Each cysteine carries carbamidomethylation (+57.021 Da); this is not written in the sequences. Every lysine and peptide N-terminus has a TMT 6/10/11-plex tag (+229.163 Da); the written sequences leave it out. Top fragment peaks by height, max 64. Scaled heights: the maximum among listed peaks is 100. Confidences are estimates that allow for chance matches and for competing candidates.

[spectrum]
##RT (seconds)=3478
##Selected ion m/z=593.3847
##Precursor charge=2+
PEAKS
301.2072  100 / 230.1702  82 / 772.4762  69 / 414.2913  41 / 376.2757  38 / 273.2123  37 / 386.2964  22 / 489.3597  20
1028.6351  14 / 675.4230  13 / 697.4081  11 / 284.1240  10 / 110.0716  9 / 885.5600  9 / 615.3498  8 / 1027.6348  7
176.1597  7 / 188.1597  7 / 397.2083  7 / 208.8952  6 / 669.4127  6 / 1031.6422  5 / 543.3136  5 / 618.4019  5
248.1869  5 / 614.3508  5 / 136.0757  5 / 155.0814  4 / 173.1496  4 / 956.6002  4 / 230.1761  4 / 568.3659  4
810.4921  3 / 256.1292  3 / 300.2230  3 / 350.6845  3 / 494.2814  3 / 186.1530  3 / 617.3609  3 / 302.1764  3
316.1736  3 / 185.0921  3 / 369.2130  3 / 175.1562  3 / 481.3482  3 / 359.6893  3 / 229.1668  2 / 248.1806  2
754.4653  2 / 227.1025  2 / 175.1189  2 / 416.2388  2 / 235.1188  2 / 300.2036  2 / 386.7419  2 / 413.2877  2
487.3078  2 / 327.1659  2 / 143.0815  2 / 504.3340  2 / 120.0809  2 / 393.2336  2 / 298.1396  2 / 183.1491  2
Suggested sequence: ALALPDK (confidence 0.35); ALDLPAK (confidence 0.05)
More than one peptide fits the precursor and some of the fragments.
Measured neutral mass: 1184.755 Da
Marked peaks (top candidate): 301.21 b1; 230.17 intact tag; 772.48 y5; 414.29 b2; 376.28 y1; 273.21 a1; 386.30 a2; 885.56 y6; 397.21 internal ALPD; 810.49 b6; 754.47 y5-H2O; 386.74 y5 2+

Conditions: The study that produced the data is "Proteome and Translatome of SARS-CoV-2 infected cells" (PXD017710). Organism of origin: Homo sapiens. Sample details: run type: fraction series; material: cells; fraction: 5. Digestion enzyme: trypsin. The mass spectrometer used was Q Exactive HF, with HCD as the fragmentation method.